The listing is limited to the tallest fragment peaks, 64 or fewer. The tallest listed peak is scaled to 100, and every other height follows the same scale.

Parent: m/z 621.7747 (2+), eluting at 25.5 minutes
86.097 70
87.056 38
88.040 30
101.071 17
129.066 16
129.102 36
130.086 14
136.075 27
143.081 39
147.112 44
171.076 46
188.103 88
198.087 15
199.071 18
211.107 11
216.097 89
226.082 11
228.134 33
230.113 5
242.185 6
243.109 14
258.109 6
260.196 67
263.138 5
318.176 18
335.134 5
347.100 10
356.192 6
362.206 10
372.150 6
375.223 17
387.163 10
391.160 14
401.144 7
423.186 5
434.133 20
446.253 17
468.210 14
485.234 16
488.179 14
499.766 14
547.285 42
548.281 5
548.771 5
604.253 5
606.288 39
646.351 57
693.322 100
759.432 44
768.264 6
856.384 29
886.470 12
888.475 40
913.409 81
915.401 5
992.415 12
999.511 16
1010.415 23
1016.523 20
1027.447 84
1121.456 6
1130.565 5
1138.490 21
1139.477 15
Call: NTNGYSC[Carbamidomethyl]ADLK (99%)
Elemental formula: C50H79N15O20S; Monoisotopic mass: 1241.5347 Da; Matched intensity: 59%; Cleavages seen: 8 of 10; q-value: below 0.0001; Neutral mass: 1241.535 Da
Peaks accounted for:
y6	693.322
b2	216.097
a2	188.103
y9	1027.447
y8	913.409
Imm-L/I	86.097
y2	260.196
y1	147.112
y5	606.288
a1	87.056
y1-H2O	129.102
Imm-D	88.040
y7	856.384
Imm-Y	136.075
y9-NH3	1010.415
internal SC[Carbamidomethyl]AD	434.133
b2-NH3	199.071
y3	375.223
b2-H2O	198.087
y1-NH3	130.086
b4	387.163
internal C[Carbamidomethyl]AD	347.100
y2-H2O	242.185
internal NGY	335.134

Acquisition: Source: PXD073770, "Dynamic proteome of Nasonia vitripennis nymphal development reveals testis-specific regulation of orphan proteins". Sample origin: Nasonia vitripennis. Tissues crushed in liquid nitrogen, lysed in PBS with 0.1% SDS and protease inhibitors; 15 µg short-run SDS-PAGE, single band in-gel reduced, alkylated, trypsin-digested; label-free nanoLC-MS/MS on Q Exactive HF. Proteolysis: trypsin. Recorded on Q Exactive HF.